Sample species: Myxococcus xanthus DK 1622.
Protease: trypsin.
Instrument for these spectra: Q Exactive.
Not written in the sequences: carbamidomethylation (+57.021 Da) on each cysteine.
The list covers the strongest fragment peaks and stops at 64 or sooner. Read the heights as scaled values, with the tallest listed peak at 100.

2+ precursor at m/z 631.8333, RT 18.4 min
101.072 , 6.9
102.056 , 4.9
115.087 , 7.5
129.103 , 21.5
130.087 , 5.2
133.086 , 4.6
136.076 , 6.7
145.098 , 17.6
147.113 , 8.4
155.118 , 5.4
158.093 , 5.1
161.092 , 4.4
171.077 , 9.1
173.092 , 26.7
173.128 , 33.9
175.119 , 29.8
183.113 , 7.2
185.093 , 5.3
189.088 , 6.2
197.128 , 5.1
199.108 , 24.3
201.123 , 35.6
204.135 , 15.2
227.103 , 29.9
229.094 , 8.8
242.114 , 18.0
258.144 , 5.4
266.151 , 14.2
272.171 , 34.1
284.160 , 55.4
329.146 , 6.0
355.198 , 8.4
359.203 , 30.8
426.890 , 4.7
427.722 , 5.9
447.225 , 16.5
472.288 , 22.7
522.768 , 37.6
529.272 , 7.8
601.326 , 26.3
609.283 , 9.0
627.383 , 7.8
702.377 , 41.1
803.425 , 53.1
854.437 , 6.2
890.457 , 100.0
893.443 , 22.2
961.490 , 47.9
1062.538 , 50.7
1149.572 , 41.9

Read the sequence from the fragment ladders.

A neutral mass of 1261.652 Da follows from the precursor at m/z 631.8333 with charge 2+.

The y ladder begins at 19.018 (water plus a proton) and is read from the C-terminus:
y1 175.119: +156.101 = R
y2 272.171: +97.052 = P
y3 359.203: +87.032 = S
y4 472.288: +113.085 = L/I
y5 601.326: +129.038 = E
y6 702.377: +101.051 = T
y7 803.425: +101.048 = T
y8 890.457: +87.032 = S
y9 961.490: +71.033 = A
y10 1062.538: +101.048 = T
y11 1149.572: +87.034 = S
Mass difference, last y ion to MH+: 113.09 = L/I

The peptide assignment is ISTASTTELSPR, for which the calculated mass is 1261.651 Da. The steps do not tell L from I, so the letters chosen there are not shown by the ladders.

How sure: 0.99
Fragment ions: Imm-E (102.056), internal-TA-CO (145.098), y1-NH3 (158.093), internal-ST-CO (161.092), internal-ST-H2O (171.077), internal-TA (173.092), a2 (173.128), y1 (175.119), b2-H2O (183.113), internal-SP (185.093), internal-ST (189.088), b2 (201.123), y2 (272.171), b3-H2O (284.160), b4-H2O (355.198), y3 (359.203), y4 (472.288), y10-H2O^2+ (522.768), y5 (601.326), y6 (702.377), y7 (803.425), y8 (890.457), y9 (961.490), y10 (1062.538), y11 (1149.572)